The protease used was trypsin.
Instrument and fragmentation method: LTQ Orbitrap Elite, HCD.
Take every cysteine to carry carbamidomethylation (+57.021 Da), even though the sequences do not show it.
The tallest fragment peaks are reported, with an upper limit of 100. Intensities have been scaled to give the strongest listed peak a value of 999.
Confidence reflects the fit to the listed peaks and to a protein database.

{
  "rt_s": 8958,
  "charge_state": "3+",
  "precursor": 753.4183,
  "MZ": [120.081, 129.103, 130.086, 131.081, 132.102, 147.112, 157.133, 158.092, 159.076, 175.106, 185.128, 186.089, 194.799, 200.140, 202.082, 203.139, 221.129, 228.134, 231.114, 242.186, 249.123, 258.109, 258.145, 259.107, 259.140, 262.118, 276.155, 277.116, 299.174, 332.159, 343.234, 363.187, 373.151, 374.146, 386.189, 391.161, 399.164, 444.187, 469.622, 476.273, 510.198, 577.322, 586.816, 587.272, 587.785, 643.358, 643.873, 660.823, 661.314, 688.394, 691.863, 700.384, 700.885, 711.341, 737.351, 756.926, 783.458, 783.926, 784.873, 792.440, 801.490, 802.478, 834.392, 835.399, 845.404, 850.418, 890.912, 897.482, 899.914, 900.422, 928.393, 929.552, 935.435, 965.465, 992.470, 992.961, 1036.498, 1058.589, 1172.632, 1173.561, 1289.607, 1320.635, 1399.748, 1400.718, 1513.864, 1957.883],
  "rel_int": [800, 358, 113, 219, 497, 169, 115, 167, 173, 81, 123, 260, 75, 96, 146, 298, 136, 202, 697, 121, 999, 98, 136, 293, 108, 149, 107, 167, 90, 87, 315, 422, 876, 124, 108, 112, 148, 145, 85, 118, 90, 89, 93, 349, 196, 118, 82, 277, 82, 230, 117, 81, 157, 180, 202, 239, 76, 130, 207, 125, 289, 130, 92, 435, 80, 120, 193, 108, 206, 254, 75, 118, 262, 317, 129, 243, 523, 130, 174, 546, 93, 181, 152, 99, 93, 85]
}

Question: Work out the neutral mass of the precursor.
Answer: 2257.233 Da, obtained as 3 × (m/z − 1.00728).

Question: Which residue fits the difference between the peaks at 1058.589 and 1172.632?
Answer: Spacing 114.043 -> asparagine (N), residue mass 114.043.

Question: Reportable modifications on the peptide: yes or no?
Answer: No reportable modification.

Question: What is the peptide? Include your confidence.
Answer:
  KLTPFTIQENLNLALNSASAI - 99%

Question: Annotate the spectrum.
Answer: 120.08: immonium F; 132.10: y1; 185.13: y2-H2O; 203.14: y2; 242.19: b2; 299.17: int(NLA); 343.23: b3; 586.82: b10(2+); 643.36: b11(2+); 688.39: b6; 691.86: b12-NH3(2+); 700.38: b12(2+); 756.93: b13(2+); 783.93: b14-NH3(2+); 792.44: b14(2+); 801.49: b7; 897.48: b16-NH3(2+); 929.55: b8; 1058.59: b9; 1172.63: b10; 1399.75: b12

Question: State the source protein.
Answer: Plastin-2 (LCP1, P13796), residues 184 to 204.

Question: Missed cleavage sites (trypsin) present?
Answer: Missed after K1; count 1.

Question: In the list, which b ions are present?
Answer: b2, b3, b6, b7, b8, b9, b10, b11, b12, b13 and b14.